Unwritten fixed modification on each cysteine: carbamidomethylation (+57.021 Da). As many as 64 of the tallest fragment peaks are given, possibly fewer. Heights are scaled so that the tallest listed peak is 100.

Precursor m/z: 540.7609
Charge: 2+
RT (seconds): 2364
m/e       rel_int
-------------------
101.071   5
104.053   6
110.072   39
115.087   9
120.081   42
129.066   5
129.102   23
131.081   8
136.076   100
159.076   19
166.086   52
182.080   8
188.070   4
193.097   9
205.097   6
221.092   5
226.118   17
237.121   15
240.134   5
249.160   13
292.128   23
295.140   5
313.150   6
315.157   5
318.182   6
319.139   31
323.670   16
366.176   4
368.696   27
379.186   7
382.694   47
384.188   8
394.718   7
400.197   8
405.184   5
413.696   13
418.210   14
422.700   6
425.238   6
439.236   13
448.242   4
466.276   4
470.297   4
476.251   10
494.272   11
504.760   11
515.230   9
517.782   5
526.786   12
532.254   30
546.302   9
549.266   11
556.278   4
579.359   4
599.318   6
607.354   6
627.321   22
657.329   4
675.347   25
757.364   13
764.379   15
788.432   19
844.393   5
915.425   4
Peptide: TGKMNPQSAF 99%
Elemental formula: C46H73N13O15S | Error: +0.2 ppm | Explained intensity: 33% | Backbone bonds with an ion: 7 of 9 | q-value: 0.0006 | Protein: Sterol carrier protein 2 (SCP2, P22307) | Location: 509-518 | Order not shown by the fragments: T1-G2, K3-M4
Peak identities: 166.086 y1, 120.081 immonium F, 532.254 b5, 159.076 b2, 237.121 y2, 418.210 b4, 413.696 b8-H2O 2+, 757.364 b7, 549.266 y5, 515.230 b5-NH3, 400.197 b4-H2O, 131.081 a2, 384.188 internal-PQSA, 379.186 b7 2+, 313.150 internal-PQS, 422.700 b8 2+, 104.053 immonium M, 295.140 internal-PQS-H2O, 101.071 immonium Q, 315.157 b6 2+, 844.393 b8, 915.425 b9

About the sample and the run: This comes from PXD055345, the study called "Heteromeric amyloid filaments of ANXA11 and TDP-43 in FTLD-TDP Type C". Species of origin: Homo sapiens. Sample conditions: material: prefrontal cortex, sarkosyl-insoluble filament extract; clinical group: FTLD-TDP type C; extract: sarkosyl-insoluble, chymotrypsin digest; fraction: 2. Proteins were proteolysed with chymotrypsin. Data were collected with HCD fragmentation on Q Exactive Plus.